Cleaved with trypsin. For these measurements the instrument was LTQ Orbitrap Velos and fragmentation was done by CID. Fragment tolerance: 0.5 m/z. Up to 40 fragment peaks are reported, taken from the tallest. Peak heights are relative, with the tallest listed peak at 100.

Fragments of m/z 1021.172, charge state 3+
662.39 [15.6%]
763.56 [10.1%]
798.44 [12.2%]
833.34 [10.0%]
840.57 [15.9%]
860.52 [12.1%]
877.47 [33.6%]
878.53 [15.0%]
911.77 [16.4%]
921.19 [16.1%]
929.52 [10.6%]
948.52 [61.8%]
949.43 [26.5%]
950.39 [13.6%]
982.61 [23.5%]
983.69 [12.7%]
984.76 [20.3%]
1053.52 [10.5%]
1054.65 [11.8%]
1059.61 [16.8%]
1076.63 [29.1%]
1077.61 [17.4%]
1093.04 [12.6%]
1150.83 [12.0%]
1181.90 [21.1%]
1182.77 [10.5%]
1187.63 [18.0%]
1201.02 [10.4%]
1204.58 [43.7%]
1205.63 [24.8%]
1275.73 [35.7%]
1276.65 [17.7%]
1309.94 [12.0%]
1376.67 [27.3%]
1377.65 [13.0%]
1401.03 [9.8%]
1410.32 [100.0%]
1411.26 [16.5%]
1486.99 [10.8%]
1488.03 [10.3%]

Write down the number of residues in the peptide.
Length: 29 residues.

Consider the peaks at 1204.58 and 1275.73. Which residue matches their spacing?
Subtraction gives 71.15, which matches the residue mass of alanine (A) (71.04).

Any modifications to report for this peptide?
Modifications to report: none.

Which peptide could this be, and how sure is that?
1. LKLDQIEAAAQSFAQATAQQANTSESDPK, probability 0.99

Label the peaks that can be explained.
662.39 y6
763.56 y7
877.47 y8
948.52 y9
1204.58 y11
1275.73 y12
1376.67 y13
840.57 b7
982.61 b9
1486.99 b14
929.52 b18^2
1093.04 b21^2
1201.02 b23^2
1187.63 y11-NH3
984.76 b19-H2O^2
878.53 y8 13C
949.43 y9 13C
983.69 b9 13C
1205.63 y11 13C
1276.65 y12 13C
1377.65 y13 13C
1488.03 b14 13C

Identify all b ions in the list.
b7, b9, b14, b18, b21 and b23.